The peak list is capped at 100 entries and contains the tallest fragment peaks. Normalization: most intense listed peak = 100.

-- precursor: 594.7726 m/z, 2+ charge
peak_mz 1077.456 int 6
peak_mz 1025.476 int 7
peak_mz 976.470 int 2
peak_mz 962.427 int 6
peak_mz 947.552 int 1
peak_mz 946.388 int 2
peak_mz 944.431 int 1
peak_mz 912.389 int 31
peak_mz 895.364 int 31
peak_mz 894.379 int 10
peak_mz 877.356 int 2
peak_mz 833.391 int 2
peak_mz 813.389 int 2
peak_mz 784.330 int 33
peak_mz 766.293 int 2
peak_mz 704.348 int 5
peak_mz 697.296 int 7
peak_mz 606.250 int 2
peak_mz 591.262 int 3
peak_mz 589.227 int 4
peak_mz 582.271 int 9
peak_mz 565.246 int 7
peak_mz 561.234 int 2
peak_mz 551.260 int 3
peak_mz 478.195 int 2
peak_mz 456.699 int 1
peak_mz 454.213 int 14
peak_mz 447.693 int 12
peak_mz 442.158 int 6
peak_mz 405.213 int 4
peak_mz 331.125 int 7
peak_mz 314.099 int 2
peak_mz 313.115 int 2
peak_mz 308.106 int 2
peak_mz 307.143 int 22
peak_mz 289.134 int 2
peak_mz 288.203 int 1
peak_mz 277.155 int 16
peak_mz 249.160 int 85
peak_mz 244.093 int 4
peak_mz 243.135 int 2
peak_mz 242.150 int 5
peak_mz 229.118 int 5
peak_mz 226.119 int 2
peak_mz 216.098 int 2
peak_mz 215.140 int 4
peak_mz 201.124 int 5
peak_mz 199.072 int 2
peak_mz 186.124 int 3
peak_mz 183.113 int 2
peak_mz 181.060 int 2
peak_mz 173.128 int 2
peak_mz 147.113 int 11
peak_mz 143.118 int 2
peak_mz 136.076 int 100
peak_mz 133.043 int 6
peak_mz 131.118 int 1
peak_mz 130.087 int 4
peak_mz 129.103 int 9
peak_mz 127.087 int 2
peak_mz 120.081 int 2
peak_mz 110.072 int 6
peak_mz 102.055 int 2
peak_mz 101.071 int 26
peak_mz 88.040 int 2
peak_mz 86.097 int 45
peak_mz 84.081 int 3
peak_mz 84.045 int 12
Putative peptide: YLQSDQFC(+57.02)K - high, 99%
Modifications: carbamidomethylation on C8
Elemental formula: C52H77N13O17S
Theoretical neutral mass: 1187.5281 Da
Share of listed intensity explained: 85%
Bond coverage: 8 of 8
Species: Homo sapiens
Precursor neutral mass: 1187.531 Da
Order not shown by the fragments: none
Identified fragments:
136.076: imm Y
249.160: a2
86.097: imm L/I
784.330: y6
895.364: y7-NH3
912.389: y7
101.071: imm Q
307.143: y2
277.155: b2
454.213: y3
447.693: y7-H2O²⁺
84.045: imm Q-NH3
147.113: y1
894.379: y7-H2O
129.103: y1-H2O
582.271: y4
1025.476: y8
331.125: int(QSD)
565.246: y4-NH3
697.296: y5
133.043: imm C(cam)
242.150: int(LQ)
130.087: y1-NH3
244.093: int(DQ)
405.213: b3
84.081: imm K-NH3
478.195: int(SDQF)
289.134: y2-H2O
313.115: int(QSD-H2O)
120.081: imm F
308.106: int(FC(+57.02))
216.098: int(QS)
88.040: imm D
456.699: y7²⁺

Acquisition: This one is from Homo sapiens. Precursor fragmentation: HCD.